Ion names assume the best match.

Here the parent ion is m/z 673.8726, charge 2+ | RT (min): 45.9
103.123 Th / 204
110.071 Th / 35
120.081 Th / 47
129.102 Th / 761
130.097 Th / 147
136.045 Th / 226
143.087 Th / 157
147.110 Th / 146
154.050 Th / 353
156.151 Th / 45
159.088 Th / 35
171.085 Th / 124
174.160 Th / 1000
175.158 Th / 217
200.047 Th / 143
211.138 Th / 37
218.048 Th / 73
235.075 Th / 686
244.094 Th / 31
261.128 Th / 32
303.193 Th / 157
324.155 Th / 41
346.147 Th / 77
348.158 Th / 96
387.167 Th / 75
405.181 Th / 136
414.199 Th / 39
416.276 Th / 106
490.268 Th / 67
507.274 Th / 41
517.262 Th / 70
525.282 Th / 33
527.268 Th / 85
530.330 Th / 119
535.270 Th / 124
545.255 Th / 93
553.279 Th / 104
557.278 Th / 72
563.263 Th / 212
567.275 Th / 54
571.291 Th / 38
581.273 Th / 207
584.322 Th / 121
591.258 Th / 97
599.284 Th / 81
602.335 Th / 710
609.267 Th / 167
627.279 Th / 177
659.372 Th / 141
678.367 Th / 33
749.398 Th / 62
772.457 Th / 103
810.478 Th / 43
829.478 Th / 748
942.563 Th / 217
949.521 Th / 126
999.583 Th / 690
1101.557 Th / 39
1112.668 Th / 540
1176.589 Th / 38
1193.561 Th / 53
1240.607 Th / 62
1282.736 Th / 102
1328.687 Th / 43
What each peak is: 530.330 is y5 | 659.372 is y6 | 772.457 is y7 | 829.478 is y8 | 942.563 is y9 | 999.583 is y10 | 1112.668 is y11 | 235.075 is b2 | 348.158 is b3 | 405.181 is b4 | 1101.557 is b11 | 129.102 is y1-H2O | 387.167 is b4-H2O | 557.278 is b6-H2O | 414.199 is internal GLEN
Assignment: SM[Oxidation]LGLGLENIGVK (prob. 0.99)
Formula: C58H103N15O19S; Share of listed intensity explained: 41%; Cleavages seen: 8 of 12; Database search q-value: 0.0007; Neutral mass: 1345.731 Da; Residues the ladder does not order: S1-M2, N9-G11, V12-K13

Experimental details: Digestion of the proteins employed trypsin.